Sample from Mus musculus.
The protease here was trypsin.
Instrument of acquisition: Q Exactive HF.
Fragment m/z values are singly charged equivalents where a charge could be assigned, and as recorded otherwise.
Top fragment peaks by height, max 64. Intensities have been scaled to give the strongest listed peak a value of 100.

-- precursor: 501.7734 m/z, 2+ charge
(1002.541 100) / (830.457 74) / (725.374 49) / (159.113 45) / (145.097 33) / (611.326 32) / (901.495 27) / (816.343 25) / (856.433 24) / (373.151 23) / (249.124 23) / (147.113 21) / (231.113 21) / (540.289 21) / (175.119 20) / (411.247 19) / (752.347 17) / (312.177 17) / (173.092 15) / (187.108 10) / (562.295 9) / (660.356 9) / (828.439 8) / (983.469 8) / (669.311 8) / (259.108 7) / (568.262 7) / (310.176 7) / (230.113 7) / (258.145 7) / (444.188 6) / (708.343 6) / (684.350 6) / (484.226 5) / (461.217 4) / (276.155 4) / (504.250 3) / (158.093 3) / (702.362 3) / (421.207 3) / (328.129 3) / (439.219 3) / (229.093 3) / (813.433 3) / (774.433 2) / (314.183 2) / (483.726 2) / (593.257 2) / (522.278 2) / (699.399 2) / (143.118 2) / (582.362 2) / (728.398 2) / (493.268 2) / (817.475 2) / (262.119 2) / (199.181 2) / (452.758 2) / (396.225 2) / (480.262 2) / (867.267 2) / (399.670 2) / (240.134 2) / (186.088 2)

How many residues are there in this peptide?
Residue count: 9.

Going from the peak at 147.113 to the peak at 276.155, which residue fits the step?
Difference 129.042, in line with glutamate (E) (residue mass 129.043).

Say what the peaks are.
a2+ 145.097 | y1+ 147.113 | b2+ 173.092 | b3+ 230.113 | y2-H2O+ 258.145 | y2+ 276.155 | y4+ 504.250 | y5+ 660.356 | y7-NH3+ 813.433 | a8+ 828.439 | y7+ 830.457 | b8+ 856.433 | y8+ 901.495 | prec+ 1002.541

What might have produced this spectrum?
  TAGLRPMEK - firm